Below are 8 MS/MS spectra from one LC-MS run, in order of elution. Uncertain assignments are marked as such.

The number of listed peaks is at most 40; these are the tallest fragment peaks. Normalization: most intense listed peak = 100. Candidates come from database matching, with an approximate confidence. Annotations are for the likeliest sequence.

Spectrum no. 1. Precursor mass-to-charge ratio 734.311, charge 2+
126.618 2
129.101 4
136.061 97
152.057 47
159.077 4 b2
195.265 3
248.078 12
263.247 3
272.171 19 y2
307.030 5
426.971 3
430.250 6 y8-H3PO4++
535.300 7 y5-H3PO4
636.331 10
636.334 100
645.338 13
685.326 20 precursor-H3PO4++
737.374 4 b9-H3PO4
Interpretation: SAGAGS[+79.9663]PARPPS[+79.9663]PR (more likely than not); alternatively S[+79.9663]AGAGSPARPPS[+79.9663]PR (less likely)
From protein: U7 snRNA-associated Sm-like protein LSm11 (LSM11, P83369)

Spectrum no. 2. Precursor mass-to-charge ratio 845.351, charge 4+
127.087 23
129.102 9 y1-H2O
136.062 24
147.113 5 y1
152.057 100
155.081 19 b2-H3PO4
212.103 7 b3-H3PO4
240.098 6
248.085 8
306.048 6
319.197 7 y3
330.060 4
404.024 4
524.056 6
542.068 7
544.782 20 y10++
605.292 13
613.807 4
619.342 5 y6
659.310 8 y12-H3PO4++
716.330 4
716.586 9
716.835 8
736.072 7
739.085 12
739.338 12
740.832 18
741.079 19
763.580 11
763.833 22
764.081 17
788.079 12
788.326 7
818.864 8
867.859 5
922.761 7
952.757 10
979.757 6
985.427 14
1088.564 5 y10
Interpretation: AT[+79.9663]GPPSQNSNIGTGRGSEGDC[+57.0215]S[+79.9663]PEDKNSVTAK (less likely); alternatively ATGPPS[+79.9663]QNSNIGTGRGSEGDC[+57.0215]S[+79.9663]PEDKNSVTAK (less likely); alternatively ATGPPSQNS[+79.9663]NIGTGRGSEGDC[+57.0215]S[+79.9663]PEDKNSVTAK (less likely); alternatively ATGPPSQNSNIGTGRGS[+79.9663]EGDC[+57.0215]S[+79.9663]PEDKNSVTAK (less likely)

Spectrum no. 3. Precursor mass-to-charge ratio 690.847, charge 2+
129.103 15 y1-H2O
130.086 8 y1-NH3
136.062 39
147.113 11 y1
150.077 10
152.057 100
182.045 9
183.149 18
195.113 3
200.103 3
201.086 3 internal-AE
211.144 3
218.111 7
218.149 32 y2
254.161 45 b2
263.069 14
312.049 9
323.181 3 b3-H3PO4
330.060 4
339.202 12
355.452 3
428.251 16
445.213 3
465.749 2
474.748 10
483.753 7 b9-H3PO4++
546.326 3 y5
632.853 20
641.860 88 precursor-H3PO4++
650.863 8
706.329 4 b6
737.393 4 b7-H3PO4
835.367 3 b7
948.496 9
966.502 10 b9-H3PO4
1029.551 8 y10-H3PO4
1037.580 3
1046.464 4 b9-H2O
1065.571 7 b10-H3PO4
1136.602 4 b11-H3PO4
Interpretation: RPS[+79.9663]TIAEQTVAK (more likely than not); alternatively RPST[+79.9663]IAEQTVAK (less likely)
From protein: Serine/threonine-protein kinase SIK2 (SIK2, Q9H0K1)

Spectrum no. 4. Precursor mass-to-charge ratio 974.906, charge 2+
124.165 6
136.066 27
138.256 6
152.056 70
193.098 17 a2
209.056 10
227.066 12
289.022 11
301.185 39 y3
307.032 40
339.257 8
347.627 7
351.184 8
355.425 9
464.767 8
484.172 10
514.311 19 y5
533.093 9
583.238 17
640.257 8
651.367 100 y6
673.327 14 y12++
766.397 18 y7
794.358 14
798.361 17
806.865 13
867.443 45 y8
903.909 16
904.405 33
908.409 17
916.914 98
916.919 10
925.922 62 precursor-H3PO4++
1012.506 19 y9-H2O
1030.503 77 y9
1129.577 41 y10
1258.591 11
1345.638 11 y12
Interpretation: GYTS[+79.9663]DSEVYTDHGRPGK (more likely than not); alternatively GY[+79.9663]TSDSEVYTDHGRPGK (less likely); alternatively GYT[+79.9663]SDSEVYTDHGRPGK (less likely)
From protein: Golgi-specific brefeldin A-resistance guanine nucleotide exchange factor 1 (GBF1, Q92538)

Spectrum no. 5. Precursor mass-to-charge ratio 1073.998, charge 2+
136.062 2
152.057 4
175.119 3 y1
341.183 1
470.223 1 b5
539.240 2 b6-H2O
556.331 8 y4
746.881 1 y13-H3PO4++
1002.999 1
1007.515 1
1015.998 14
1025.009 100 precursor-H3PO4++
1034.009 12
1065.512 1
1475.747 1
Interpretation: [-17.0265]-QGSITSPQANEQSVT[+79.9663]PQRR (about even); alternatively [-17.0265]-QGSITSPQANEQS[+79.9663]VTPQRR (less likely); alternatively [-17.0265]-QGSITS[+79.9663]PQANEQSVTPQRR (less likely)

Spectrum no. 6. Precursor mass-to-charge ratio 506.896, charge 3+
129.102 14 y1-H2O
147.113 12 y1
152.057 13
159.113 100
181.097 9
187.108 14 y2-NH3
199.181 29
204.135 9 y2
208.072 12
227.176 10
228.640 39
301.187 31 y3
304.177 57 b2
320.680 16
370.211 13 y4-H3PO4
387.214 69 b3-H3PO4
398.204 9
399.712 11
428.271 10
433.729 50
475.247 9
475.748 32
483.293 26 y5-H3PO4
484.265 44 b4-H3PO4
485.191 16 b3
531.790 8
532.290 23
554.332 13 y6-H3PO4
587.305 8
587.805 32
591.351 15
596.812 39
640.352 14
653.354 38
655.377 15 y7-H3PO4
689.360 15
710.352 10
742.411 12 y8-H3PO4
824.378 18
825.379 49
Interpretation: RFT[+79.9663]PPSTALS[+79.9663]PGK (almost certain)
Intensity explained: 36%
From protein: Runt-related transcription factor 1 (RUNX1, Q01196)
Residues whose order the peaks leave open: R1-F2, P4-S10

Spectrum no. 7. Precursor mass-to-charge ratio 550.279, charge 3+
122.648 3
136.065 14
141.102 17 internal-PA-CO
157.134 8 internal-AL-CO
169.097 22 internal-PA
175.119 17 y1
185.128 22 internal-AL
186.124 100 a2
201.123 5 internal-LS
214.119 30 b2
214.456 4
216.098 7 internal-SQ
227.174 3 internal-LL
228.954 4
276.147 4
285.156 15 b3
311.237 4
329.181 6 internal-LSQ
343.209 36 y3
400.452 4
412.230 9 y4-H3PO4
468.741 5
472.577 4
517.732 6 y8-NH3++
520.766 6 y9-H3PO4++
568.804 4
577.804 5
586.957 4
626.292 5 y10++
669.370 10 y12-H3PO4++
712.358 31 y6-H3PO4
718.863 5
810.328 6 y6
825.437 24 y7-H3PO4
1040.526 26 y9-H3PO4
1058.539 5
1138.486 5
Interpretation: NVALLSQLYHS[+79.9663]PAR (almost certain)
Intensity explained: 85%
From protein: ELAV-like protein 1 (ELAVL1, Q15717)
Residues whose order the peaks leave open: N1-V2, L5-L8, Y9-S11, P12-A13

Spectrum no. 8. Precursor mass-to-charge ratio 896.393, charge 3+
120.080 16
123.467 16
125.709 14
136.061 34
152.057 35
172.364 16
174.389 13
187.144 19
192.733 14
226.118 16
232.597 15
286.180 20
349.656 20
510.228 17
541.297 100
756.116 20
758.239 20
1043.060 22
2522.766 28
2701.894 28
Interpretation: unknown

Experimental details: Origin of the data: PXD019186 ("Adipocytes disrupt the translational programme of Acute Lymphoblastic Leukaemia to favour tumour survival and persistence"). Sample: Homo sapiens. The study asks how bone marrow adipocytes change the signalling of acute lymphoblastic leukaemia cells. Nalm-6 cells were co-cultured with 3T3-L1 adipocytes or pre-adipocytes for 24 or 72 h, then profiled by label-free phosphoproteomics. There were two biological replicates per condition, each injected twice. Sample conditions: strain: Nalm-6; material: leukaemia cells isolated from co-culture; health: acute lymphoblastic leukaemia; medium: RPMI 1640 with 10% FBS; extract: phosphopeptides (TiO2 enrichment). Cleavage enzyme: trypsin. The mass spectrometer was Q Exactive.